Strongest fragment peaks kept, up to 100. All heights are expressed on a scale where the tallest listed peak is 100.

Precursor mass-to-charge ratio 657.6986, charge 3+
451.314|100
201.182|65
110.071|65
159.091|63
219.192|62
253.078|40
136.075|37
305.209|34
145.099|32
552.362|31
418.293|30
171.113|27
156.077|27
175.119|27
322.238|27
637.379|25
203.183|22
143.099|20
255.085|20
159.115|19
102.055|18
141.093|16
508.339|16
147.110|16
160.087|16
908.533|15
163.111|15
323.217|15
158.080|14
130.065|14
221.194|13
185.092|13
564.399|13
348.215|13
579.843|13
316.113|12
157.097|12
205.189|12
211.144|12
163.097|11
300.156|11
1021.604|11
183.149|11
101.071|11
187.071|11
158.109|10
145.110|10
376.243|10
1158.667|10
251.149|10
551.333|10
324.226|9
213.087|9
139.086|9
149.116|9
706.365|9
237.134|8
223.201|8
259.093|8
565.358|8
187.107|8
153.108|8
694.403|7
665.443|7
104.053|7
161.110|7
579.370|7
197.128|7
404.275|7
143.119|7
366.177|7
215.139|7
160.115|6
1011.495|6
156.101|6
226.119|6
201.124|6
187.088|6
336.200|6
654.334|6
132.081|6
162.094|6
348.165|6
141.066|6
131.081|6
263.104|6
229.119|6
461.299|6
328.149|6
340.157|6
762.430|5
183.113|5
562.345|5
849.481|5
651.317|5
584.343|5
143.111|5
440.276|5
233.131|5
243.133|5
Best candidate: IGEEWVVHLDQLTK[+304.2054] (0.99)
Modifications: an iTRAQ 8-plex tag on K14; Molecular formula: C83[13C]7H143N22[15N]O26; Calculated monoisotopic mass: 1970.0780 Da; Precursor error: -2.0 ppm; Neutral mass: 1970.074 Da; Order taken from the database: I1-G2, E4-V7, D10-Q11
Peak identities: 101.071 [Imm-Q] | 102.055 [Imm-E] | 110.071 [Imm-H] | 143.119 [a2+] | 159.091 [Imm-W] | 171.113 [b2+] | 300.156 [b3+] | 305.209 [whole tag] | 316.113 [internal GEE] | 324.226 [y3-H2O++] | 336.200 [internal VVH] | 366.177 [internal HLD] | 451.314 [y1+] | 552.362 [y2+] | 579.843 [y7++] | 665.443 [y3+] | 908.533 [y5+] | 1021.604 [y6+] | 1158.667 [y7+]

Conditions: Organism(s): Penaeus vannamei. The sample: material: hepatopancreas; treatment: white spot syndrome virus infection; time: 12 h post infection. The peptides come from proteins digested with trypsin. Spectra from Q Exactive HF.